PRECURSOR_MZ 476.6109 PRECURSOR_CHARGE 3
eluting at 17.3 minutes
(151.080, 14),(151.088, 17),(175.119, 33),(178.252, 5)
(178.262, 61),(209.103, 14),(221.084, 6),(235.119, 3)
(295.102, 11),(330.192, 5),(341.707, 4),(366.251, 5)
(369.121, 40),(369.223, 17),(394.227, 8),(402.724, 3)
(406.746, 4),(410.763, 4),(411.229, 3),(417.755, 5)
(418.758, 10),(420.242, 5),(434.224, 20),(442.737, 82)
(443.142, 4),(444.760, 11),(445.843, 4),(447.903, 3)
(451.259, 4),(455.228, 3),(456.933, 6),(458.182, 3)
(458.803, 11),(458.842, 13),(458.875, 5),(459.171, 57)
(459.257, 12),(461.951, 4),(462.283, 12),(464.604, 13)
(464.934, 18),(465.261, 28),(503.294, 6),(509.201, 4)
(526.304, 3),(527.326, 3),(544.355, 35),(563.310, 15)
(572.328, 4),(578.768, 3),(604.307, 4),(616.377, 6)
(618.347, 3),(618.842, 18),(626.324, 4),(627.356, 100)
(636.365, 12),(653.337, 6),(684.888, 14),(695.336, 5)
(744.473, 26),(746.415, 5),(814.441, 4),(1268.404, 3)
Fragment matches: {"175.119": "y1", "330.192": "y5++", "341.707": "b5++", "434.224": "b7-NH3++", "442.737": "b7++", "526.304": "b4", "527.326": "y4-NH3", "544.355": "y4", "563.310": "b9++", "572.328": "y9++", "618.347": "b10-H2O++", "618.842": "b10-NH3++", "627.356": "b10++", "636.365": "y10++", "746.415": "y6"}
Candidates:
#1 RQQLRSDIQKR - 99%
Monoisotopic mass: 1426.8117 Da; Intensity explained: 39%; Bonds covered: 8 of 10; Species: Homo sapiens; Neutral mass: 1426.811 Da; Order not fixed by the main ion series: Q3-L4, I8-Q9

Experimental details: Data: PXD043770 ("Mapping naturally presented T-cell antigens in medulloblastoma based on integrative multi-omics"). The sample was prepared from Homo sapiens. Sample details: material: brain tumor tissue; clinical group: medulloblastoma; extract: HLA class I immunoprecipitation (W6/32). Take into account that no protease digestion was applied to these peptides. The spectra come from Orbitrap Fusion Lumos, and fragmentation was by CID.